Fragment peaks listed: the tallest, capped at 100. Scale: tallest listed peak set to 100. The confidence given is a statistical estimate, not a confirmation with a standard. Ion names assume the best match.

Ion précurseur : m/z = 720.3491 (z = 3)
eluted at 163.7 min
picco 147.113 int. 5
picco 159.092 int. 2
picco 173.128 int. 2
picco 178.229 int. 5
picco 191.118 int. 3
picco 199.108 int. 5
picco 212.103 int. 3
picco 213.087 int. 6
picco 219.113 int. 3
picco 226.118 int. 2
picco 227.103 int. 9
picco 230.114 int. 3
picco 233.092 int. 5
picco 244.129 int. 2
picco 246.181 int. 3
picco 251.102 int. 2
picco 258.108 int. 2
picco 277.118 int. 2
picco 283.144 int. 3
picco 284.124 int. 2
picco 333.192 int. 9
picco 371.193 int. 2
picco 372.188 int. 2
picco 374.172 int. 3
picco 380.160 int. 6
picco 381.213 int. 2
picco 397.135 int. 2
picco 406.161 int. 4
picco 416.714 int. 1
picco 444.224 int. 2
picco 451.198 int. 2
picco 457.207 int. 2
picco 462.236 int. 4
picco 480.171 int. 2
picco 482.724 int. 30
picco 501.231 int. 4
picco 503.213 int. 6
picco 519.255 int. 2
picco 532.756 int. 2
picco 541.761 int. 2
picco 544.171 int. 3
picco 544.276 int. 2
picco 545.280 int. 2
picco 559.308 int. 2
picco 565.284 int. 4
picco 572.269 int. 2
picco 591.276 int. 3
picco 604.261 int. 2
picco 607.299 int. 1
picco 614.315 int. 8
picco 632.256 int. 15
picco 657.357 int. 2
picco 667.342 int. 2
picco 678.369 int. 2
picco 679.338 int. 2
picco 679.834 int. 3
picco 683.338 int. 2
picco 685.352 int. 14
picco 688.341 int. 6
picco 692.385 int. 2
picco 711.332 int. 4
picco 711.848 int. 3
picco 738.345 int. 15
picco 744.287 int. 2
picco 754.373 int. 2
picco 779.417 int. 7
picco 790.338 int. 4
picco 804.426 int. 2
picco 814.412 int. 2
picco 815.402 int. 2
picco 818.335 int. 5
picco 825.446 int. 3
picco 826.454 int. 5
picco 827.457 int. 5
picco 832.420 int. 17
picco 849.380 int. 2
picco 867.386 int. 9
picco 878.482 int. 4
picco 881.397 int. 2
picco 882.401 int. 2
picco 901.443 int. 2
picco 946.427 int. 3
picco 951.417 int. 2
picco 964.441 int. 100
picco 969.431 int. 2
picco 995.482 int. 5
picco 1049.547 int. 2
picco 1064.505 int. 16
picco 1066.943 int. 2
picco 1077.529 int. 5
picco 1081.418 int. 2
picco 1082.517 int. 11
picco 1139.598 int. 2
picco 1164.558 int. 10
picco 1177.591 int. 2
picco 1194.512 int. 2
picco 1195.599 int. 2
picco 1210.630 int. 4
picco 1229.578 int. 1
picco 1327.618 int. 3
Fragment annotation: 147.113 is y1, 333.192 is y2, 462.236 is y3, 591.276 is y4, 738.345 is y5, 867.386 is y6, 964.441 is y7, 482.724 is y7++, 1077.529 is y8, 1164.558 is y9, 1327.618 is y10, 244.129 is b2, 372.188 is b3, 501.231 is b4, 614.315 is b5, 685.352 is b6, 832.420 is b7, 416.714 is b7++, 995.482 is b8, 1082.517 is b9, 541.761 is b9++, 1195.599 is b10, 444.224 is y3-H2O, 849.380 is y6-H2O, 946.427 is y7-H2O, 226.118 is b2-H2O, 227.103 is b2-NH3, 667.342 is b6-H2O, 814.412 is b7-H2O, 1064.505 is b9-H2O, 532.756 is b9-H2O++, 1177.591 is b10-H2O, 657.357 is a6, 804.426 is a7, 191.118 is internal AF-CO, 219.113 is internal AF, 230.114 is internal QE-CO, 233.092 is internal YS-H2O, 251.102 is internal YS, 258.108 is internal QE, 277.118 is internal EF, 371.193 is internal QEI, 374.172 is internal PEF, 406.161 is internal EFE, 503.213 is internal PEFE, 632.256 is internal PEFEE, 818.335 is internal PEFEEW, 159.092 is Imm-W
Putative peptide: N[+0.9840]KQEIAFYSLPEFEEWK
Assignment confidence: very high, 98%
Also possible: none
Mods: deamidation on N1
Monoisotopic mass: 2158.0259 Da
Precursor mass error: -0.2 ppm
Matched intensity: 72%
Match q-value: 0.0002
Protein match: DNA topoisomerase 2-alpha (Top2a, Q01320)
Protein positions: 582-598
Observed mass: 2158.025 Da
Order taken from the database: N1-K2

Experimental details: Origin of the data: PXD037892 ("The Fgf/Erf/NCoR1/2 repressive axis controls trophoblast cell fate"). The sample was taken from Mus musculus. Sample conditions: strain: TSGFP trophoblast stem cell line; material: trophoblast stem cells; genotype: Tbl1x-3xFlag overexpression; treatment: PD0325901; dose: 3 µM; extract: anti-FLAG co-immunoprecipitation of nuclear extract, on-bead digest; method: Orbitrap Fusion Lumos. Protease for the digest: trypsin. The technique used to fragment the peptides was HCD.